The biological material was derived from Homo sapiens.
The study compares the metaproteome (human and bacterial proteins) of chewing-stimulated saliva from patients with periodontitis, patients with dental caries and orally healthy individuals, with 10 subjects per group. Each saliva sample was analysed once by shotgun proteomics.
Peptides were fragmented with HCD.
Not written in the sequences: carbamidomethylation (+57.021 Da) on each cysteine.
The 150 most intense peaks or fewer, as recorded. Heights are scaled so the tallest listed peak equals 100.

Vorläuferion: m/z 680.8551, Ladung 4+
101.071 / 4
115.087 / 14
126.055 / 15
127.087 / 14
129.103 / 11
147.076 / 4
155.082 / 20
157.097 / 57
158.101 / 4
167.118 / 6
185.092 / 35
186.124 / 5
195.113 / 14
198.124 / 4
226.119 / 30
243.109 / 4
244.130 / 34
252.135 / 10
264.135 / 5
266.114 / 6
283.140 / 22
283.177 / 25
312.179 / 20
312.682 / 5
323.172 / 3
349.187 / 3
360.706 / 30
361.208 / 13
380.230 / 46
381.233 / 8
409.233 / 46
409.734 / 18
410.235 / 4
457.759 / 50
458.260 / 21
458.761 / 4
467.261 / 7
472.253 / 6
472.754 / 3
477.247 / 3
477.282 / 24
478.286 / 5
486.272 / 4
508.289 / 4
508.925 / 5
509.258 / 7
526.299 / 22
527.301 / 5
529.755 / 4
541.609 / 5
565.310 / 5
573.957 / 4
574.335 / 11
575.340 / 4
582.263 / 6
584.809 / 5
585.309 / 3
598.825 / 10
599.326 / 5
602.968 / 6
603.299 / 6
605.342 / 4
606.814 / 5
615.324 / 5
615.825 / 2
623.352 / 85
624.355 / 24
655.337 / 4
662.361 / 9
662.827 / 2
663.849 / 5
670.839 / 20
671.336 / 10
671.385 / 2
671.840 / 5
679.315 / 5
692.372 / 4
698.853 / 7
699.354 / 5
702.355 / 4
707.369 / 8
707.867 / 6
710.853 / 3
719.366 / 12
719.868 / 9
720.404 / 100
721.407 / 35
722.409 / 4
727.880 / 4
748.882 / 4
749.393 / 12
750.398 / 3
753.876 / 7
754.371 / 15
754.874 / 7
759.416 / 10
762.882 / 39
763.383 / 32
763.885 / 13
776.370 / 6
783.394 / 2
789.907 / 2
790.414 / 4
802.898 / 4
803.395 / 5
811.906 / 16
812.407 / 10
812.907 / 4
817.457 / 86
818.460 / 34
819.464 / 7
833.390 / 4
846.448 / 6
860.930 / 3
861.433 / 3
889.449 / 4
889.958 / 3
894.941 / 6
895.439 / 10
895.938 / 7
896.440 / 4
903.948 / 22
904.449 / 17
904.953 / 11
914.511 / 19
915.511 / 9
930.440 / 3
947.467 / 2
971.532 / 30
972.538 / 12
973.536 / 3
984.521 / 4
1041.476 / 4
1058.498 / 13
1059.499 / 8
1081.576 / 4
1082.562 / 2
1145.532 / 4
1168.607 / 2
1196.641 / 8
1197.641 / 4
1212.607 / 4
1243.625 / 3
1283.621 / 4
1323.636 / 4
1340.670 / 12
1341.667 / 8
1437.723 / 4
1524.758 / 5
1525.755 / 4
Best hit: SPPGKPQGPPPQGGNQPQGPPPPPGKPQ
Conf.: confident, 99%
Calculated mass: 2719.3830 Da; Precursor neutral mass: 2719.391 Da
Ions assigned:
m/z 101.071: Imm-Q
m/z 127.087: int PG-CO
m/z 147.076: y1
m/z 155.082: int PG
m/z 157.097: a2
m/z 158.101: a2 M+1
m/z 167.118: int PP-CO
m/z 185.092: b2
m/z 186.124: int GK
m/z 195.113: int PP
m/z 226.119: y2-H2O
m/z 243.109: int NQ
m/z 244.130: y2
m/z 252.135: int PPG
m/z 264.135: b3-H2O
m/z 283.140: int PQG
m/z 283.177: int PGK
m/z 312.179: y6^2
m/z 312.682: y6^2 M+1
m/z 323.172: int PPQ
m/z 349.187: int GPPP
m/z 360.706: y7^2
m/z 361.208: y7^2 M+1
m/z 380.230: int PPGK
m/z 381.233: int PPGK M+1
m/z 409.233: y8^2
m/z 409.734: y8^2 M+1
m/z 410.235: y8^2 M+2
m/z 457.759: y9^2
m/z 458.260: y9^2 M+1
m/z 458.761: y9^2 M+2
m/z 467.261: b5
m/z 472.253: b10^2
m/z 472.754: b10^2 M+1
m/z 477.247: int PQGPP
m/z 477.282: int PPGKP
m/z 478.286: int PPGKP M+1
m/z 486.272: y10^2
m/z 508.289: int PGKPQ
m/z 526.299: y5
m/z 527.301: y5 M+1
m/z 565.310: int PGKPQG
m/z 574.335: int PPPPGK
m/z 575.340: int PPPPGK M+1
m/z 582.263: int PQGGNQ
m/z 584.809: b12^2
m/z 585.309: b12^2 M+1
m/z 598.825: y12^2
m/z 599.326: y12^2 M+1
m/z 605.342: int PPGKPQ
m/z 623.352: y6
m/z 624.355: y6 M+1
m/z 692.372: b7
m/z 698.853: b15^2
m/z 699.354: b15^2 M+1
m/z 720.404: y7
m/z 721.407: y7 M+1
m/z 722.409: y7 M+2
m/z 749.393: b8
m/z 750.398: b8 M+1
m/z 753.876: b16-H2O^2
m/z 754.371: b16-NH3^2
m/z 754.874: b16-NH3^2 M+1
m/z 762.882: b16^2
m/z 763.383: b16^2 M+1
m/z 763.885: b16^2 M+2
m/z 802.898: b17-NH3^2
m/z 803.395: b17-NH3^2 M+1
m/z 817.457: y8
m/z 818.460: y8 M+1
m/z 819.464: y8 M+2
m/z 846.448: b9
m/z 889.449: y18^2
m/z 889.958: y18^2 M+1
m/z 894.941: b19-H2O^2
m/z 895.439: b19-NH3^2
m/z 895.938: b19-NH3^2 M+1
m/z 896.440: b19-NH3^2 M+2
m/z 903.948: b19^2
m/z 904.449: b19^2 M+1
m/z 904.953: b19^2 M+2
m/z 914.511: y9
m/z 915.511: y9 M+1
m/z 971.532: y10
m/z 972.538: y10 M+1
m/z 973.536: y10 M+2
m/z 1082.562: y11-NH3
m/z 1168.607: b12
m/z 1196.641: y12
m/z 1197.641: y12 M+1
m/z 1524.758: b16
m/z 1525.755: b16 M+1